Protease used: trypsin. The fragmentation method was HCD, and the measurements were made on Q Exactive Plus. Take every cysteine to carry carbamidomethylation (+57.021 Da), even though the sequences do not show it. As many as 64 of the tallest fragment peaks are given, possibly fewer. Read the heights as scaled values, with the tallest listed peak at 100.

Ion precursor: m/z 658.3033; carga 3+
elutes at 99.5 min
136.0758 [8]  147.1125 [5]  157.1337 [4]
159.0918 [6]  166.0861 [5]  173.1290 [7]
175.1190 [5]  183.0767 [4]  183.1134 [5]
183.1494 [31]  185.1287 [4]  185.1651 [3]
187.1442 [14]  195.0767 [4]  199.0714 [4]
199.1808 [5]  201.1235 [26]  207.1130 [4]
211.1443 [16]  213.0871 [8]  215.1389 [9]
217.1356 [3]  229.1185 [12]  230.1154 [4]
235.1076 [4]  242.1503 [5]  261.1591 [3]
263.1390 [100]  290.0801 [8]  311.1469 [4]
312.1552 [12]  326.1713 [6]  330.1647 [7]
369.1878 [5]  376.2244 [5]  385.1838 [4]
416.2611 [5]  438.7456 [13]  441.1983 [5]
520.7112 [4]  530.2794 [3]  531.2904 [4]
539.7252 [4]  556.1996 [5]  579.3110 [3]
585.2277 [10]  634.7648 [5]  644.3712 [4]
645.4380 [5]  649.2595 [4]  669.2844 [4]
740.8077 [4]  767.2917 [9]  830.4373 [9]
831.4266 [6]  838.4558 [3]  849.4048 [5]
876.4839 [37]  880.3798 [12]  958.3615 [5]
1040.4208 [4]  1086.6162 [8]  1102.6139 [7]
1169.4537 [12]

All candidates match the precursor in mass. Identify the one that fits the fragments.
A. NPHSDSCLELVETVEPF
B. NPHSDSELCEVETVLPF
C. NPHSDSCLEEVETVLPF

The peptide is NPHSDSELCEVETVLPF (B). The b and y ion matches total 4 for A, 10 for B and 8 for C.

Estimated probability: 0.99
Explained peaks:
- 166.09: y1
- 195.08: b2-NH3
- 263.14: y2
- 312.16: int(SEL-H2O)
- 330.16: int(SEL)
- 376.22: y3
- 520.71: b9^2
- 585.23: b10^2
- 634.76: b11^2
- 740.81: b13-H2O^2
- 767.29: b7
- 880.38: b8
- 1040.42: b9
- 1169.45: b10